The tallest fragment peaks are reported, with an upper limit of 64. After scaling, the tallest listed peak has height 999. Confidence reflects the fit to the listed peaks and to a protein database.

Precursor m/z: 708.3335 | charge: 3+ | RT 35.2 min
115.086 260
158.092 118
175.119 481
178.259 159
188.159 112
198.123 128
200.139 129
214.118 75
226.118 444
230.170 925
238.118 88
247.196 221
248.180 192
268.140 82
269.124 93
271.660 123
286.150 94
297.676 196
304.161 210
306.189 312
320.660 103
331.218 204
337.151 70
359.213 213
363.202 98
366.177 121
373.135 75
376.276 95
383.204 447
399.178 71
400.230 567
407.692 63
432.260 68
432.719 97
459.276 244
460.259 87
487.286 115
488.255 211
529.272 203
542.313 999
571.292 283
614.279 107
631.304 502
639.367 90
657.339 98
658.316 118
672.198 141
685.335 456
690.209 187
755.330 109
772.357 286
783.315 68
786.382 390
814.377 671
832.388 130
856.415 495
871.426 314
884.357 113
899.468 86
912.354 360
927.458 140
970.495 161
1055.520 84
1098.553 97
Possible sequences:
1. [TMT6plex]-EET[Phospho]NEIQVVNEEPQR [99%]
Mods: a TMT 6/10/11-plex tag on the N-terminus and phosphorylation on T3
Source protein: Golgi membrane protein 1 (GOLM1, Q8NBJ4)
Location: 253-267
Protein's organism: Homo sapiens
Stretches of unproven order: T3-N4, P13-Q14
Labelled peaks: 175.119 (y1); 400.230 (y3); 529.272 (y4); 658.316 (y5); 772.357 (y6); 871.426 (y7); 970.495 (y8); 1098.553 (y9); 359.213 (b1); 488.255 (b2); 783.315 (b4); 912.354 (b5); 158.092 (y1-NH3); 286.150 (y2-NH3); 383.204 (y3-NH3); 755.330 (y6-NH3); 571.292 (b3-H3PO4); 685.335 (b4-H3PO4); 814.377 (b5-H3PO4); 927.458 (b6-H3PO4); 1055.520 (b7-H3PO4); 331.218 (a1); 460.259 (a2); 884.357 (a5); 198.123 (int(PQ-CO)); 214.118 (int(VN)); 226.118 (int(PQ)); 373.135 (int(NEE)); 230.170 (intact tag)

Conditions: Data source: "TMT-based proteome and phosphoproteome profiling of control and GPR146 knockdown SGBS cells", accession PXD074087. The origin of the sample is Homo sapiens. Urea lysis, TCEP/chloroacetamide, Lys-C/trypsin digestion, HLB desalting; TiO2 phosphopeptide enrichment; TMT6plex labelling, pooling, high-pH RP fractionation; nLC1000 with 50 cm EasySpray C18, 70 min gradient, Orbitrap Fusion Lumos DDA positive mode, HCD. The sample: strain: SGBS; material: preadipocyte cells; extract: TiO2-enriched phosphopeptides; multiplexed conditions: control and GPR146 knockdown, 3 replicates each. Digestion was done with trypsin. Instrument = Orbitrap Fusion Lumos; fragmentation = HCD.